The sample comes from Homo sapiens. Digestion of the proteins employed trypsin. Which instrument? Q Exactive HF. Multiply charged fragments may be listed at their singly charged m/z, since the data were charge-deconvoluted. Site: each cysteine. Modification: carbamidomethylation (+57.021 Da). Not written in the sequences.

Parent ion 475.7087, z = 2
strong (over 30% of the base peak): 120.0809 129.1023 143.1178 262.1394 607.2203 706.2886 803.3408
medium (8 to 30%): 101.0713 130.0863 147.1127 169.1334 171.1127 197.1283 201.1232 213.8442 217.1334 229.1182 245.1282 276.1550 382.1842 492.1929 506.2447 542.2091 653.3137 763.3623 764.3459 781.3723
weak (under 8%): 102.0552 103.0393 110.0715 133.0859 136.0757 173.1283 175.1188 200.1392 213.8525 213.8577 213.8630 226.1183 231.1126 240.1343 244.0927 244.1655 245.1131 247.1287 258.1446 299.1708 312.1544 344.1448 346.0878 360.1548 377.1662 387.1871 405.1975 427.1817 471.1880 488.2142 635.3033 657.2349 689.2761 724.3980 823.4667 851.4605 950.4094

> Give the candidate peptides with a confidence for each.
1. FPVDDDDK (99%)

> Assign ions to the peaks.
120.0809 imm F, 129.1023 y1-H2O, 130.0863 y1-NH3, 147.1127 y1, 169.1334 internal-PV-CO, 197.1283 internal-PV, 217.1334 a2, 245.1131 y2-NH3, 245.1282 b2, 262.1394 y2, 312.1544 internal-PVD, 346.0878 internal-DDD, 377.1662 y3, 427.1817 internal-PVDD, 492.1929 y4, 542.2091 internal-PVDDD, 607.2203 y5, 657.2349 internal-PVDDDD, 689.2761 b6, 706.2886 y6, 803.3408 y7, 950.4094 precursor

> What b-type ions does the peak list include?
b2 and b6.